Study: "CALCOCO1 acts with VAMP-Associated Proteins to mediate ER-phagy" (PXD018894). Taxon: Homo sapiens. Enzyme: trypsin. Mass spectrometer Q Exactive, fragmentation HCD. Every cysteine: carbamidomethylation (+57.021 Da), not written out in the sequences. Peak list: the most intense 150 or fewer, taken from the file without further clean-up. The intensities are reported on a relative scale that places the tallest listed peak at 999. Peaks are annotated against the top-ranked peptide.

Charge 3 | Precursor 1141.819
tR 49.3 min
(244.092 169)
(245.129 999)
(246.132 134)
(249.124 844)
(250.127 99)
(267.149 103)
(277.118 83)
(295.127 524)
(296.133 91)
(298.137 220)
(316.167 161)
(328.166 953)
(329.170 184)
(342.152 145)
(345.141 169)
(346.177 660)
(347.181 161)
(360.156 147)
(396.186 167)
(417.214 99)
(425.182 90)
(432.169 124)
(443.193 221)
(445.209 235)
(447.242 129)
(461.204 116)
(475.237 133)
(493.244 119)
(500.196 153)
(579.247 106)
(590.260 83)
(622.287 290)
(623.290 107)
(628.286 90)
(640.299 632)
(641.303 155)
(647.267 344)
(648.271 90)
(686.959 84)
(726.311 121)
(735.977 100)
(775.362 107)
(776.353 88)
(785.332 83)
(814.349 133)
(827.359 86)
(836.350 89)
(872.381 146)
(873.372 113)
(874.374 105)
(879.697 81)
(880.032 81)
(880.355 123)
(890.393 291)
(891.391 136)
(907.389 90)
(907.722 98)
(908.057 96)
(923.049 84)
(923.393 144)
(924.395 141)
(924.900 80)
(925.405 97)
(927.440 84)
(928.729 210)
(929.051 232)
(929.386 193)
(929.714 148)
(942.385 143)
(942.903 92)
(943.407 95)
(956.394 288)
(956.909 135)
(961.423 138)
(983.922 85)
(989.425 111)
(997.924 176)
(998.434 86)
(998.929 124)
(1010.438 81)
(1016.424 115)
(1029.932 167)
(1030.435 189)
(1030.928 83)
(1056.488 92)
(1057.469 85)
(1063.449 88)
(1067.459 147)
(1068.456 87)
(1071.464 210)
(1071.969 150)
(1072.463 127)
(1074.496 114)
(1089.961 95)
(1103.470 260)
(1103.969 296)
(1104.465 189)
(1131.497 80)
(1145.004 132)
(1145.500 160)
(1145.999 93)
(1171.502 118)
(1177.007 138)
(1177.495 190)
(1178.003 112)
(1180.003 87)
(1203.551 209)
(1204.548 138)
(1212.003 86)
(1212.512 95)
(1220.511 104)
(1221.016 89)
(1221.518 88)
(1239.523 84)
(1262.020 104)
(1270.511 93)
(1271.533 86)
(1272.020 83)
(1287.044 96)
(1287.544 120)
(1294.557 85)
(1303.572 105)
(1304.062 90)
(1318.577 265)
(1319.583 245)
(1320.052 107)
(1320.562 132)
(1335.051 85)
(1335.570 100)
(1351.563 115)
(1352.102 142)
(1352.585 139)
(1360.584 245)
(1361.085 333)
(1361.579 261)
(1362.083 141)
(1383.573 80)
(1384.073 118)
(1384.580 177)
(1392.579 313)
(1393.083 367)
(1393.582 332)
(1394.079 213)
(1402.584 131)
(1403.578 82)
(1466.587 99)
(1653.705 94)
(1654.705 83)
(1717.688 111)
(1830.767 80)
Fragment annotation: 295.13: y2 +FE | 640.30: y5 +PFT | 1071.46: y9 | 245.13: b2 +FP | 316.17: b3 +A | 445.21: b4 +E | 647.27: b6 +SD | 775.36: b7 +K | 890.39: b8 +D | 961.42: b9 +A | 1074.50: b10 +L | 1203.55: b11 +E | 1318.58: b12 +D | 1717.69: b15 +HM(ox)D | 956.39: b17^2 +GH | 1029.93: b18^2 +F | 1103.47: b19^2 +F | 1177.01: b20^2 +F | 1220.51: b21^2 +S | 1335.05: b23^2 +TQ | 1392.58: b24^2 +D | 277.12: y2-H2O | 622.29: y5-H2O | 872.38: b8-H2O | 873.37: b8-NH3 | 1056.49: b10-H2O | 1057.47: b10-NH3 | 1653.71: b15-CH4SO | 1212.00: b21-NH3^2 | 1262.02: b22-H2O^2 | 1383.57: b24-H2O^2 | 417.21: a4 | 328.17: int PFT-H2O | 345.14: int TQD | 346.18: int PFT | 360.16: int DPF | 461.20: int DPFT | 493.24: int PFTF | 500.20: int PAESD | 246.13: b2 13C | 296.13: y2 13C | 329.17: int PFT-H2O 13C | 347.18: int PFT 13C | 623.29: y5-H2O 13C | 641.30: y5 13C | 648.27: b6 13C | 874.37: b8-NH3 13C | 891.39: b8 13C | 1030.44: b18^2 13C | 1030.93: b18^2 13C2 | 1072.46: y9 13C | 1103.97: b19^2 13C | 1104.47: b19^2 13C2 | 1204.55: b11 13C | 1212.51: b21-NH3^2 13C | 1221.02: b21^2 13C | 1221.52: b21^2 13C2 | 1319.58: b12 13C | 1384.07: b24-H2O^2 13C | 1384.58: b24-H2O^2 13C2 | 1393.08: b24^2 13C | 1393.58: b24^2 13C2 | 1394.08: b24^2 13C3 | 1654.71: b15-CH4SO 13C
Sequence: FPAESDKDALEDHM(ox)DGHFFFSTQDPFTFE (firm, 99%)
PTMs: oxidation on M14 | Intensity explained: 54% | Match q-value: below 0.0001 | Precursor neutral mass: 3422.435 Da | Order not fixed by the main ion series: F1-P2, S5-D6, H13-D15, G16-H17, T22-Q23, P25-T27, F28-E29